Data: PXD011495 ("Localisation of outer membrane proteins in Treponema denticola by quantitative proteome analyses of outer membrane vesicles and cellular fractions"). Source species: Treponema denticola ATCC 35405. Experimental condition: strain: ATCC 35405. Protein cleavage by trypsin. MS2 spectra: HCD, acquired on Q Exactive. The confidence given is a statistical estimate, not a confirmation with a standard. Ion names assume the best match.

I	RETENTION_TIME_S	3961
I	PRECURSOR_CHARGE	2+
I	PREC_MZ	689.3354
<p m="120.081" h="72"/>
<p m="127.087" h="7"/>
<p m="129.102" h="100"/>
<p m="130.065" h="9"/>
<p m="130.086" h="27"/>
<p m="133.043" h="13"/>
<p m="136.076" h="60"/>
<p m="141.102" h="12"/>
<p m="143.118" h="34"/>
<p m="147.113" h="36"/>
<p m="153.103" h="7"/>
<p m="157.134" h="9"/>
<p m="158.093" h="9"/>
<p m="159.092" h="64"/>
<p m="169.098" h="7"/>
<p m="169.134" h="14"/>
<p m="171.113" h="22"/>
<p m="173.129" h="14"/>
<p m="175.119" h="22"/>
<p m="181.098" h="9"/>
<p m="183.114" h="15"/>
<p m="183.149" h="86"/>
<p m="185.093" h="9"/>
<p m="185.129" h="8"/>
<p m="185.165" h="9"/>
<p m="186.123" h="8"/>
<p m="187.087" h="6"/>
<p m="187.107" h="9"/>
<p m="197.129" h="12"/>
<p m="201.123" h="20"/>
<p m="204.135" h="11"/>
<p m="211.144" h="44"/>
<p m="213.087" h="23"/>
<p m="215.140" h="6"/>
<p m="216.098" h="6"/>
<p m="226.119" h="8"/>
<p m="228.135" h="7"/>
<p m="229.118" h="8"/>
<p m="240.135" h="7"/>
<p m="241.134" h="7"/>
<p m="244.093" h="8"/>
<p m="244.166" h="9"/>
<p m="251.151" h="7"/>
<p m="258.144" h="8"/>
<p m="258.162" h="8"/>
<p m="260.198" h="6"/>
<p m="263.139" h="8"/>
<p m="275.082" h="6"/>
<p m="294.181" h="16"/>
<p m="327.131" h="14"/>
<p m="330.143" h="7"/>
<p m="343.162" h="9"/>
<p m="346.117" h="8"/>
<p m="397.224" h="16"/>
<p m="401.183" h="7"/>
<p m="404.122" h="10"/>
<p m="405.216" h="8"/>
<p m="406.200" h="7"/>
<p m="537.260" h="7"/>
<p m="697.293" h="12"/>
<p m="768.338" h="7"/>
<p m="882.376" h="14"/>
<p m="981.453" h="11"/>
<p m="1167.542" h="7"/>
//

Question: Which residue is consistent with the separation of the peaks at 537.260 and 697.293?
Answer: The residue matching the gap of 160.033 is cysteine (C) with carbamidomethylation, residue mass 160.031.

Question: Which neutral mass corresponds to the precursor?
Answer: In daltons, 1376.656, from (m/z − 1.00728) × 2.

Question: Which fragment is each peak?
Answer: 129.10 = y1-H2O, 183.15 = a2, 120.08 = imm F, 159.09 = imm W, 211.14 = b2, 147.11 = y1, 130.09 = y1-NH3, 294.18 = y2, 397.22 = b3, 882.38 = y7, 133.04 = imm C(cam), 697.29 = y5, 981.45 = y8, 404.12 = internal C[Carbamidomethyl]NE, 346.12 = internal NAC[Carbamidomethyl], 405.22 = y3-H2O, 244.09 = internal NE, 537.26 = y4, 768.34 = y6, 406.20 = y3-NH3, 1167.54 = y9, 275.08 = internal C[Carbamidomethyl]N, 216.10 = internal NE-CO

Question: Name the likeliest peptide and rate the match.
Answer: PLWVNAC[Carbamidomethyl]NEFK (99%)